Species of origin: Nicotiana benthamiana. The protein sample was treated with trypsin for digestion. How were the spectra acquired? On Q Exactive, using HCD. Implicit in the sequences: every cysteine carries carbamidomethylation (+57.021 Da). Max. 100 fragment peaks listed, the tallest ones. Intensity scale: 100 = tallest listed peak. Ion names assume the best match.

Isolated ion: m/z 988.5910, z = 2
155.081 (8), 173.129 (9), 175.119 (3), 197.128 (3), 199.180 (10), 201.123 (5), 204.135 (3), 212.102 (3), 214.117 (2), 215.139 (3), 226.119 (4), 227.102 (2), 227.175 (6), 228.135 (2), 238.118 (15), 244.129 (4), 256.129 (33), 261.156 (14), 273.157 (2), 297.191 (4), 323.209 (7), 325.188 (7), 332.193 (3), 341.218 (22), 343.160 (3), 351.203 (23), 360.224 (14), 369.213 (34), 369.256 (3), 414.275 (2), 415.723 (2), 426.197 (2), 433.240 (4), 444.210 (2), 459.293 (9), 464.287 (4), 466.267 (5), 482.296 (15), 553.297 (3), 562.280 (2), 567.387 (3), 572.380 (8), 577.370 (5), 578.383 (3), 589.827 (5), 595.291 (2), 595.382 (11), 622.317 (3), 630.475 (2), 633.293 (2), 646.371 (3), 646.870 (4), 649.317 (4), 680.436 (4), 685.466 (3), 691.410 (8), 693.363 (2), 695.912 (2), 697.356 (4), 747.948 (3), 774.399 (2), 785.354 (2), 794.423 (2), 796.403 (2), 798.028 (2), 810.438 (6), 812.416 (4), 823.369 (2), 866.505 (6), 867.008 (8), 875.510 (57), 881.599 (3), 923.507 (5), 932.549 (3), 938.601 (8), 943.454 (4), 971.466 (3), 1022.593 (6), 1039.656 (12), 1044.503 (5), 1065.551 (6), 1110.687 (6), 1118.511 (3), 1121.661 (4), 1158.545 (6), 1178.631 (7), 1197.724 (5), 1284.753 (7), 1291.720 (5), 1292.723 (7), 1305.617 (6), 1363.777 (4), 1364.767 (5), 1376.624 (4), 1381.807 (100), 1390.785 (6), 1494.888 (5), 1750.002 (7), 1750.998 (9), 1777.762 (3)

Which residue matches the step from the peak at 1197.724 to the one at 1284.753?
A gap of 87.029 fits serine (S), residue mass 87.032.

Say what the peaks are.
1381.807 y14
875.510 y18++
369.213 IPGT internal
256.129 PGT internal
482.296 b5
238.118 PGT-H2O internal
261.156 y2
360.224 y3
1039.656 y10
595.382 b6
199.180 a2
1750.998 y18 M+1
459.293 y4
867.008 y18-NH3++
572.380 y5
691.410 y14++
938.601 y9
155.081 PG internal
1292.723 b14 M+1
1750.002 y18
1284.753 y13
866.505 b9
227.175 b2
1110.687 y11
1494.888 y15
577.370 b6-H2O
1364.767 y14-NH3
1291.720 b14
1197.724 y12
466.267 PGTLP internal
244.129 y2-NH3
464.287 b5-H2O
1363.777 y14-H2O
747.948 y15++
881.599 y8
215.139 TL internal
567.387 a6
343.160 PSSA internal
553.297 PGTLPS internal
685.466 y6
197.128 PV internal
444.210 PSSAT internal
214.117 VN internal

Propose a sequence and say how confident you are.
1. IIPGTLPSSATGPVILVVNK (0.99)
Probable second peptide in the scan: TVGGGDDAFNTFFSETGAGK, 2+, precursor 989.45. Ions: b2 201.123, y2 204.135, y4 332.193, y5 433.240, y6 562.280, y7 649.317, y9 943.454, y10 1044.503, y11 1158.545, y12 1305.617, y18 1777.762